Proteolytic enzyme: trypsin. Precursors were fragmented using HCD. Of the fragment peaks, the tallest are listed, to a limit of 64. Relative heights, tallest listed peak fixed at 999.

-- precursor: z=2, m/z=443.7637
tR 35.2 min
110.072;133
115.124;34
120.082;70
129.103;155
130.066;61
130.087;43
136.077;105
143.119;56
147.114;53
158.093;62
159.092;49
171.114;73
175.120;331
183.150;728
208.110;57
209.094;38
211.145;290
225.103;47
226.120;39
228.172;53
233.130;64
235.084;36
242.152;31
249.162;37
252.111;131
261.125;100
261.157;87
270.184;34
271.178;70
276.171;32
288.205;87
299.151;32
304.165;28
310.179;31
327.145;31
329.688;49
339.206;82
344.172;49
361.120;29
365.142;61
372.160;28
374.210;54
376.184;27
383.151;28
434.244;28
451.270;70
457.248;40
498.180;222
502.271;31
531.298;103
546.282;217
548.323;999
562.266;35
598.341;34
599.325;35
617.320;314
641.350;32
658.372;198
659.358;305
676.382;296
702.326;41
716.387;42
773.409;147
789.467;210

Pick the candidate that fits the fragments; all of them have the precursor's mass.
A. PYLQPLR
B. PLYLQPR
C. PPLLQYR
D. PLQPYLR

Answer: D
b and y ions that find a matching peak: 7 for A, 5 for B, 2 for C and 9 for D.

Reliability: high
What each peak is:
m/z 136.077: Y immonium
m/z 158.093: y1-NH3+
m/z 175.120: y1+
m/z 183.150: a2+
m/z 211.145: b2+
m/z 226.120: int(QP)
m/z 233.130: int(PY-CO)
m/z 242.152: int(LQ)
m/z 261.125: int(PY)
m/z 271.178: y2-NH3+
m/z 288.205: y2+
m/z 339.206: b3+
m/z 374.210: int(PYL)
m/z 434.244: y3-NH3+
m/z 451.270: y3+
m/z 502.271: int(LQPY)
m/z 531.298: y4-NH3+
m/z 548.323: y4+
m/z 599.325: b5+
m/z 659.358: y5-NH3+
m/z 676.382: y5+
m/z 789.467: y6+